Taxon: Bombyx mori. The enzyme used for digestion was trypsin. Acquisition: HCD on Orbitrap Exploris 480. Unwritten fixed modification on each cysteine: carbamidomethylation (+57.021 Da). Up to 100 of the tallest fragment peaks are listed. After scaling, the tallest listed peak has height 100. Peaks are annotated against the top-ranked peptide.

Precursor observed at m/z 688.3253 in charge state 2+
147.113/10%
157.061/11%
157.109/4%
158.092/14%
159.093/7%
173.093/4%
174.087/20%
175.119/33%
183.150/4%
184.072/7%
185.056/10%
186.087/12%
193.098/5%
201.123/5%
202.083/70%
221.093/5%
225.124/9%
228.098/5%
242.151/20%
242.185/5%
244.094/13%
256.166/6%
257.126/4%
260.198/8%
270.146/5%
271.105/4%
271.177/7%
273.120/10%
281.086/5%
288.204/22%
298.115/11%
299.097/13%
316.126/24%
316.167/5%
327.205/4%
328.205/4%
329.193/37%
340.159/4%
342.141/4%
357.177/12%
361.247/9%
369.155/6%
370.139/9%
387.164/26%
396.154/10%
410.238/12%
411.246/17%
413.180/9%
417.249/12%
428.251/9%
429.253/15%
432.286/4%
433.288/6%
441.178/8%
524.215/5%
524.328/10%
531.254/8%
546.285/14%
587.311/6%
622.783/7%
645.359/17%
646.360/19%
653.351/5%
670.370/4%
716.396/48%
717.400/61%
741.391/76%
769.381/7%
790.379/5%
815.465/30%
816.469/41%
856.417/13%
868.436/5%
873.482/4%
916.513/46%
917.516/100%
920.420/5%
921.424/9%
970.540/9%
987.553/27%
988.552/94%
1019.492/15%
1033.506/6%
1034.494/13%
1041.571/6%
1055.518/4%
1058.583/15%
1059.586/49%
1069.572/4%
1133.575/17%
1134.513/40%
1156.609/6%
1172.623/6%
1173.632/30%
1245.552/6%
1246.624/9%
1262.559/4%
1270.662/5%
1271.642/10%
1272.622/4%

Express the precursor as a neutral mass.
Neutral mass = 2 × (m/z − 1.00728) = 1374.636 Da.

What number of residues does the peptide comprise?
12 amino acid residues.

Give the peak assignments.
{"175.119": "y1", "329.193": "y3", "531.254": "y5", "741.391": "y7", "856.417": "y8", "1019.492": "y9", "1134.513": "y10", "1262.559": "y11", "242.151": "b2", "357.177": "b3", "157.109": "y1-H2O", "158.092": "y1-NH3", "1245.552": "y11-NH3", "622.783": "y11-H2O 2+", "225.124": "b2-NH3"}

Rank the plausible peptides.
IQDYDPLSDGPR (strong)
Probably co-isolated: NSNAATVAVEELR [z=2] - b2 202.083, y2 288.204, b3 316.126, b4 387.164, y3 417.249, y5 645.359, y6 716.396, y7 815.465, y8 916.513, y9 987.553, y10 1058.583, y11 1172.623